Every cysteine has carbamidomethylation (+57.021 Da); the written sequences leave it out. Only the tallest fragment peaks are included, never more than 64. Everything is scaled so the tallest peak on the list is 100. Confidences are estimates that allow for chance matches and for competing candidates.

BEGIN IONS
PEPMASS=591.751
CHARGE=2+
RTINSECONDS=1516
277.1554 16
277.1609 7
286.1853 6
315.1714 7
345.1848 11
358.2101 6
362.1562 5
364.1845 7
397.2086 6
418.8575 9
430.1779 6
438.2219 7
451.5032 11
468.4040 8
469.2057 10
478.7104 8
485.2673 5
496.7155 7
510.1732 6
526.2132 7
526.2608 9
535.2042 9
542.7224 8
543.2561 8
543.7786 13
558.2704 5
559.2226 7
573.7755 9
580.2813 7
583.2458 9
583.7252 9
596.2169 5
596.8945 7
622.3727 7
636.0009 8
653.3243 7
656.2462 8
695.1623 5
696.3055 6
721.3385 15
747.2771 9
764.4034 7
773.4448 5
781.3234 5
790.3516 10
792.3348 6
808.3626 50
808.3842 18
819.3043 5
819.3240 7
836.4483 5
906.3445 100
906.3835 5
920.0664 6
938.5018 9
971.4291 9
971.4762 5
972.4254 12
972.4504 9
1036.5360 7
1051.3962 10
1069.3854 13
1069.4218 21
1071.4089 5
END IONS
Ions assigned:
ion	m/z
y3	358.21
y5	656.25
y6	819.30
y7	906.34
y8	1069.42
y8++	535.20
b2	277.16
b3	364.18
y5-H3PO4	558.27
y6-H3PO4	721.34
y7-H3PO4	808.36
y8-H3PO4	971.43
y8-H2O	1051.40
prec-NH3++	583.25
Ranked matches:
- IYSYMS[Phospho]PNK - firm, 99%
Elemental formula: C50H76N11O18PS
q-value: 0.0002
Neutral mass: 1181.487 Da

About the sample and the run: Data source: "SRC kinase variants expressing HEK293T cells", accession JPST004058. Origin (species): Homo sapiens. Sample details: strain: HEK293T; material: cell lysate; extract: TiO2 phosphopeptide enrichment; genotype: GFP only (control). Proteins were proteolysed with trypsin.